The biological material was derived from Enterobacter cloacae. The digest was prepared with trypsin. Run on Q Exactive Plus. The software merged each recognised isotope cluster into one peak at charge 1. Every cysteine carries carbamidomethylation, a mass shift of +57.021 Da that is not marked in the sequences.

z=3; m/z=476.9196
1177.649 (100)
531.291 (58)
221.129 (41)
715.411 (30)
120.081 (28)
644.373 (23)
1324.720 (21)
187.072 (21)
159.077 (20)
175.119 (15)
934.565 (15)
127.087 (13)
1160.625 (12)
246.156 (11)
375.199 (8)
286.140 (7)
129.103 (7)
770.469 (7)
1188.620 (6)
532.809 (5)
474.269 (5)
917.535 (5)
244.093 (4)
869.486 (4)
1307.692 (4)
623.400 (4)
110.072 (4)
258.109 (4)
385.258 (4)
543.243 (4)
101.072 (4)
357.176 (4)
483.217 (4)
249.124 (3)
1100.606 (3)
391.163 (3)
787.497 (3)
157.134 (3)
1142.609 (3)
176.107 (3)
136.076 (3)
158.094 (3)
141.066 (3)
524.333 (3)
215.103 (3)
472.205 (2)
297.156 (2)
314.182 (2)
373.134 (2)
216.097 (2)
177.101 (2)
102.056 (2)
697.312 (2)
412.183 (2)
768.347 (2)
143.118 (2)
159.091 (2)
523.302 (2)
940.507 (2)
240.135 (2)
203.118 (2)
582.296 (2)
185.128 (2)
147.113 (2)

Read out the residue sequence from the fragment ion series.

The neutral mass calculated from the precursor m/z 476.9196 and charge 3+ is 1427.737 Da.

From a start of water plus a proton (19.018), the y ions read from the C-terminal end:
y1 175.119: +156.101 = R
y2 246.156: +71.037 = A
y3 375.199: +129.043 = E
y4 474.269: +99.070 = V
y5 531.291: +57.022 = G
y6 644.373: +113.082 = L/I
y7 715.411: +71.038 = A
From the last y ion up to MH+: 713.33 = residues not identified by this step

Starting from a proton (1.007), the b series reads from the N-terminus:
b ion 187.072: +186.065 = a gap, perhaps W, or A + D, or E + G
b ion 286.140: +99.068 = V
b ion 472.205: +186.065 = a gap, perhaps W, or A + D, or E + G
b ion 543.243: +71.038 = A

b 543.243 plus y 715.411 differs from the neutral mass plus two protons by 171.10 = K(+43.01)

Together the steps give (186.065 Da)V(186.065 Da)AK(+43.01)ALGVEAR, with each open stretch written as its mass. L is written for L/I.

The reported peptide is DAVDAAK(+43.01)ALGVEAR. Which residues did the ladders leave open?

186.065 = DA (calculated 186.064)
186.065 = DA (calculated 186.064)
Whole peptide: calculated 1427.737 Da, measured 1427.737.

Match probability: 90%
Annotated peaks: 102.056 immonium E, 158.094 y1-NH3, 159.077 a2, 175.119 y1, 187.072 b2, 246.156 y2, 258.109 int(DAA), 286.140 b3, 314.182 int(AAK(+43.01)), 357.176 int(AVDA), 375.199 y3, 472.205 b5, 474.269 y4, 531.291 y5, 543.243 b6, 644.373 y6, 697.312 b7-NH3, 715.411 y7, 768.347 b8-NH3, 869.486 y8-NH3